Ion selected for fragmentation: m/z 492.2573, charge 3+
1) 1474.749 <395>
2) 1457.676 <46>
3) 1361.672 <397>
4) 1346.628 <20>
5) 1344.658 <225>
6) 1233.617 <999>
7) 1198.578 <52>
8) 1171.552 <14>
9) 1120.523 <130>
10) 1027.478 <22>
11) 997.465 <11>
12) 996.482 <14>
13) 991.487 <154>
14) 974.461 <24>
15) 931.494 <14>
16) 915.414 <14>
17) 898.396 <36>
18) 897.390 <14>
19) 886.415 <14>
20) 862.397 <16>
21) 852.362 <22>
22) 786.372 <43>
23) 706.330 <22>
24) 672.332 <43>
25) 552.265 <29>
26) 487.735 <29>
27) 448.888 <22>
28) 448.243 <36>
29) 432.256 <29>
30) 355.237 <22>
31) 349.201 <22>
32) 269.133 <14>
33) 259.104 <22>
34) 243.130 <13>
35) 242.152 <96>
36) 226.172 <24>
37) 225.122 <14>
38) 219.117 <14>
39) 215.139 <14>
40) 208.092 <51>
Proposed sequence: IQLEEREEVSSR (99%)
Modifications: none; Formula: C60H103N19O24; Calculated monoisotopic mass: 1473.7423 Da; Error: +5.2 ppm; Matched intensity: 81%; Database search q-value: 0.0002; Precursor neutral mass: 1473.750 Da
Matched peaks:
| m/z | ion |
|---|---|
| 1233.617 | y10+ |
| 1361.672 | y11+ |
| 1474.749 | prec+ |
| 1344.658 | y11-NH3+ |
| 991.487 | y8+ |
| 1120.523 | y9+ |
| 242.152 | b2+ |
| 672.332 | y11-H2O++ |
| 487.735 | y8-NH3++ |
| 552.265 | y9-NH3++ |
| 974.461 | y8-NH3+ |
| 355.237 | b3+ |
| 706.330 | y6+ |
| 225.122 | b2-NH3+ |

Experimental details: This sample is of Xenopus laevis origin. Experimental condition: material: chromatin immunoprecipitate from sperm nuclei replicated in egg extract; extract: formaldehyde cross-linked chromatin immunoprecipitation, in-gel tryptic digest. Proteolysis: trypsin. Data were collected on TripleTOF 4600.